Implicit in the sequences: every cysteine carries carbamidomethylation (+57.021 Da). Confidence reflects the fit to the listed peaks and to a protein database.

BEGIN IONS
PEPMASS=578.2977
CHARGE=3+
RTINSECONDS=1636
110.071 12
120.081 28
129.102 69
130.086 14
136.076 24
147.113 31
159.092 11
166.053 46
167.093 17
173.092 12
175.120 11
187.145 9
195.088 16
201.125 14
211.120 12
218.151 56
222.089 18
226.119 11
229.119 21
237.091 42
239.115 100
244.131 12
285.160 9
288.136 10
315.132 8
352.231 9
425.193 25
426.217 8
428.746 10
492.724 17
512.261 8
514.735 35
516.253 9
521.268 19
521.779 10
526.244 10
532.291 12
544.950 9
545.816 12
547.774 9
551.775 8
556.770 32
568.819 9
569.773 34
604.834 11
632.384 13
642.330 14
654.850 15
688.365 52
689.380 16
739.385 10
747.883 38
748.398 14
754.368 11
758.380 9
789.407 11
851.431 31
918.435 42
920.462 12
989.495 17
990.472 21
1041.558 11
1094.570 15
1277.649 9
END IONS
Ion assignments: 147.113 -> y1 +K | 218.151 -> y2 +A | 167.093 -> y3 2+ +D | 688.365 -> y7 | 851.431 -> y8 +Y | 426.217 -> y8 2+ | 547.774 -> y10 2+ +DK | 654.850 -> y12 2+ +TL | 747.883 -> y13 2+ +W | 239.115 -> b2 +TH | 425.193 -> b3 +W | 526.244 -> b4 +T | 551.775 -> b9 2+ | 129.102 -> y1-H2O | 130.086 -> y1-NH3 | 201.125 -> y2-NH3 | 211.120 -> a2 | 315.132 -> internal QAD | 110.071 -> Imm-H | 136.076 -> Imm-Y | 159.092 -> Imm-W
Possible sequences:
  THWTLDKYGVQADAK - 90%
Modified residues: none
Monoisotopic mass: 1731.8580 Da
Measured neutral mass: 1731.871 Da

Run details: Sample source (organism): Homo sapiens. Peptides were produced with trypsin as the protease. Frag. method: HCD.